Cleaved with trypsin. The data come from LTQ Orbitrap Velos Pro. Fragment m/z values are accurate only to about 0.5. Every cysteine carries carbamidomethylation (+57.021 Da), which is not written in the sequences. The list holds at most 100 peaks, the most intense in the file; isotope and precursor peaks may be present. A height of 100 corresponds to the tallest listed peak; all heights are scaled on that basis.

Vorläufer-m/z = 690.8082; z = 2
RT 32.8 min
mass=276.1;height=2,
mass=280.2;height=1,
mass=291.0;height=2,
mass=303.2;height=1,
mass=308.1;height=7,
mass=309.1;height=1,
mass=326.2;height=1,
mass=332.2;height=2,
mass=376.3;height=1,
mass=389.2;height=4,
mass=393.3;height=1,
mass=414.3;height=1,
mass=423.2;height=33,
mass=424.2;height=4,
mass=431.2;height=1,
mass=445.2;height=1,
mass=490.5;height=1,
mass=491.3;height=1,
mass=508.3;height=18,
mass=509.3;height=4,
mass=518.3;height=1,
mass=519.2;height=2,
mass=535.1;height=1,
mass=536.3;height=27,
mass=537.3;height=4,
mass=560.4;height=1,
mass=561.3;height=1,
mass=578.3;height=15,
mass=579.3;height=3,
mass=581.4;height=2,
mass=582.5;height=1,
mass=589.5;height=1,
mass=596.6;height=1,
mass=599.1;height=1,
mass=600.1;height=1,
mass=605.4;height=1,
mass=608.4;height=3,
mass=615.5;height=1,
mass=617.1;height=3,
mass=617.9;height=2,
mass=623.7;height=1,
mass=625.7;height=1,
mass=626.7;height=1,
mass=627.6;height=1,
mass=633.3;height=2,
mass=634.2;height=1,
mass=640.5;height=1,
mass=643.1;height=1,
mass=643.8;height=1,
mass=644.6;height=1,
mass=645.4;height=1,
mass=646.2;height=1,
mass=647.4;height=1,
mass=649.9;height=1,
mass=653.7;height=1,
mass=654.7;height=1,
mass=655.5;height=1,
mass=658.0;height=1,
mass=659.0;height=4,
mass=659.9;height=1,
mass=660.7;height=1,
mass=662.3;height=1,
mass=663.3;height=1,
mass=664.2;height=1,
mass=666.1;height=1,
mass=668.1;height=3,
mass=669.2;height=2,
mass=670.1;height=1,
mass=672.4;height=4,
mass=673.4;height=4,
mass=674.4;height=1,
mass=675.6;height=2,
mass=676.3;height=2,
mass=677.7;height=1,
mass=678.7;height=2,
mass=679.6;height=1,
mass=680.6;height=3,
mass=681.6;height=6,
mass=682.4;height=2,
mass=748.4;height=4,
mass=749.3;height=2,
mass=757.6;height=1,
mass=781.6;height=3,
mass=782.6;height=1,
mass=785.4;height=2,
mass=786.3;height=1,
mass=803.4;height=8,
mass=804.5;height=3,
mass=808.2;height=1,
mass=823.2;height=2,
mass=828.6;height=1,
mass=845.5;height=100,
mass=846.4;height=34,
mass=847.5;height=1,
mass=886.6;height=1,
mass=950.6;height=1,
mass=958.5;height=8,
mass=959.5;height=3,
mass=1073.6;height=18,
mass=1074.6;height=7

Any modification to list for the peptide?
Yes. To report: oxidation on M8.

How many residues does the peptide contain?
11 residues long.

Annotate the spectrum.
578.3 y4
748.4 y6 +GI
845.5 y7 +P
958.5 y8 +L
1073.6 y9 +D
308.1 b2 +FC
423.2 b3 +D
536.3 b4 +L
633.3 b5 +P
803.4 b7 +GI
672.4 b6-H2O
785.4 b7-H2O
508.3 a4
424.2 b3 13C
579.3 y4 13C
634.2 b5 13C
749.3 y6 13C
786.3 b7-H2O 13C
804.5 b7 13C
846.4 y7 13C
959.5 y8 13C
1074.6 y9 13C

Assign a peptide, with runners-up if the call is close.
1. FCDLPGIM[Oxidation]QHF, 0.99

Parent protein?
Glutamine synthetase (glnA1, P9WN39), residues 25 to 35.